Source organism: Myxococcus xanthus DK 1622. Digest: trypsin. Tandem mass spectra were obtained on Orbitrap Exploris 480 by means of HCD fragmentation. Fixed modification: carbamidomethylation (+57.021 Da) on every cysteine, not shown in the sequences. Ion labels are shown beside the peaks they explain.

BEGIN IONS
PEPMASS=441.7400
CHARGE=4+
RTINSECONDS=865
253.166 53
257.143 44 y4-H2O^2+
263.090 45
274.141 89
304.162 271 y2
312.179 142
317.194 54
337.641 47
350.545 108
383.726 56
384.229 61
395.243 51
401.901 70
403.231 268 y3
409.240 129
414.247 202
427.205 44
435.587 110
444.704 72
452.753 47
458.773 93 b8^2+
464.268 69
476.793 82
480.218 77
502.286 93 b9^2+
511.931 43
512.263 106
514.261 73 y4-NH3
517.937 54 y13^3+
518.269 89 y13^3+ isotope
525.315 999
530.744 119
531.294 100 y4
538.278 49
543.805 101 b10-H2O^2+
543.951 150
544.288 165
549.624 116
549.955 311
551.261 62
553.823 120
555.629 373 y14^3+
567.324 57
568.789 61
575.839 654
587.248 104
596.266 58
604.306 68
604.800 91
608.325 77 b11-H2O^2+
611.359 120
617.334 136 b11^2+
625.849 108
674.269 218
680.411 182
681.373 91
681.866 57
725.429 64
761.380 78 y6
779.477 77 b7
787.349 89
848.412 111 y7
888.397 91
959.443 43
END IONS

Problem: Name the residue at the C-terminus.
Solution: R, arginine.

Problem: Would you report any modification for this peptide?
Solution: No, none.

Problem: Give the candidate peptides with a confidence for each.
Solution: VLRPELAHSTEQVER - very high, 99%

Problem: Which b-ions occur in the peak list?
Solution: b7, b8, b9 and b11.

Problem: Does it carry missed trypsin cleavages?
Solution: None were missed.